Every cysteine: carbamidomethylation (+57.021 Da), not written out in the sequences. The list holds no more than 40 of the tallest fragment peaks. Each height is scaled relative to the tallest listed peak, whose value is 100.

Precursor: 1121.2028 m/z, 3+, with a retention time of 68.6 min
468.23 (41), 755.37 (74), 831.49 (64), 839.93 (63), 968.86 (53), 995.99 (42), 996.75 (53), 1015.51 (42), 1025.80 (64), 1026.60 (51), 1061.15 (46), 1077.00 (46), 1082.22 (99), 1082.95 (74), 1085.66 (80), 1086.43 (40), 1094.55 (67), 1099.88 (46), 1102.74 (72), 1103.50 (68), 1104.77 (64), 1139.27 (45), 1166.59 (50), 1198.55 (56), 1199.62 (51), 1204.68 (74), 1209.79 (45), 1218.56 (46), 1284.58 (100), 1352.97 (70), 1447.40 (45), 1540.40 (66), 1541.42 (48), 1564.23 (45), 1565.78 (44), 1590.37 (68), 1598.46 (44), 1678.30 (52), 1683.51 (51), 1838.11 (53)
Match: LFDLRADQELMTYSHDN[Deamidated]IICGITSVSFSK
Match probability: 65%
Observed mass: 3360.587 Da
Fragment matches: 468.23 (y(4)), 755.37 (y(7)), 831.49 (b(7)), 839.93 (y(15) 2+), 968.86 (b(16) 2+), 1015.51 (y(18) 2+), 1025.80 (b(17) 2+), 1082.95 (b(18) 2+), 1085.66 (y(10)), 1139.27 (b(19) 2+), 1198.55 (y(11)), 1199.62 (y(11) isotope)

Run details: Sample from Rattus norvegicus. Proteolysis: trypsin. Instrument used: LTQ Orbitrap Velos. Low-resolution MS/MS; allow 0.5 m/z on fragment masses.